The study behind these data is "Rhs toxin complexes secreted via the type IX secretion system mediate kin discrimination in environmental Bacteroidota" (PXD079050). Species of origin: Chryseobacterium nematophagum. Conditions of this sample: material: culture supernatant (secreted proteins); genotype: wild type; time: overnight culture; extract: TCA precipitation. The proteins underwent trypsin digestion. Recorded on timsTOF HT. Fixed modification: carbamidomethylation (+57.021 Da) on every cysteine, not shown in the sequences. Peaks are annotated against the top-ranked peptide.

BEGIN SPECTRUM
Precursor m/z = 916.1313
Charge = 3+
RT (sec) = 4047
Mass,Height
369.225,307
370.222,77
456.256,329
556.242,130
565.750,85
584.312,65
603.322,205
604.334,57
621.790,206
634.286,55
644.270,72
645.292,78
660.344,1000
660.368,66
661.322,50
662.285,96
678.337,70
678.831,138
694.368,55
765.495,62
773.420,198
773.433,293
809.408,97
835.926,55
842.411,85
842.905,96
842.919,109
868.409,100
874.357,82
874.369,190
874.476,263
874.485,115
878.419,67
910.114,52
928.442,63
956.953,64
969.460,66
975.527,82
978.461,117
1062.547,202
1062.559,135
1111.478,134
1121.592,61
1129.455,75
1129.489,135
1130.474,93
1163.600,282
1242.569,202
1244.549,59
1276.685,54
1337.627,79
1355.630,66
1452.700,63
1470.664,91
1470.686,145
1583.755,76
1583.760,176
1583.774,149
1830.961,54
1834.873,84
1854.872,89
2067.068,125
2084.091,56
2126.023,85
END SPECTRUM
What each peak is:
m/z 369.225: y3 +PPR
m/z 456.256: y4 +S
m/z 603.322: y5 +F
m/z 660.344: y6 +G
m/z 773.433: y7 +L
m/z 874.476: y8 +T
m/z 975.527: y9 +T
m/z 1062.559: y10 +S
m/z 1163.600: y11 +T
m/z 1276.685: y12 +L
m/z 662.285: b7
m/z 874.357: b9 +PD
m/z 1129.489: b12 +PSA
m/z 1242.569: b13 +I
m/z 1355.630: b14 +L
m/z 1470.686: b15 +D
m/z 1583.760: b16 +L
m/z 2067.068: y20-H2O
m/z 644.270: b7-H2O
m/z 1111.478: b12-H2O
m/z 1337.627: b14-H2O
m/z 1854.872: b19-H2O
m/z 2126.023: b22-H2O
m/z 634.286: a7
m/z 910.114: parent-H2O 3+
Rank 1: IGMGTN[Deamidated]SPDPSAILDLTSTTLGFSPPR
How sure: high
Error: +6.9 ppm | Bond coverage: 15 of 26 | Precursor neutral mass: 2745.372 Da